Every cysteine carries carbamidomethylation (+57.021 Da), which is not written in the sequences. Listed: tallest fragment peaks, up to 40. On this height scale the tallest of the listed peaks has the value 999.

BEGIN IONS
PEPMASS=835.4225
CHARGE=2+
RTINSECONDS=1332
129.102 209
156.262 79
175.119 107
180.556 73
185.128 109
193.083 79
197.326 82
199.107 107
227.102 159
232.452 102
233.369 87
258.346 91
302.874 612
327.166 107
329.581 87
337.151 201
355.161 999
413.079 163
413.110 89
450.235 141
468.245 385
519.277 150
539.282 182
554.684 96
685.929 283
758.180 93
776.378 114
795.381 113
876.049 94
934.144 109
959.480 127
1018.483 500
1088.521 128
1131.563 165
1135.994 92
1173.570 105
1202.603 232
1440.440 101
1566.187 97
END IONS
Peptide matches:
1) (+26)-EAQLALGNAAADATEAK | 40%
Observed mass: 1668.830 Da
Peak labels:
129.102  y1-H2O
185.128  int LA
199.107  a2
227.102  b2
327.166  a3
337.151  b3-H2O
355.161  b3
450.235  b4-H2O
468.245  b4
519.277  y5
539.282  b5
776.378  y8
1018.483  y11
1131.563  y12
1202.603  y13

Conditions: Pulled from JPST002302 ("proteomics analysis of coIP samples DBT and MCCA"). Organism: Mus musculus. Recorded for this sample: treatment: IgG control pull-down. The proteins were cleaved with trypsin. Peptides were fragmented with HCD and the spectra were recorded on Q Exactive.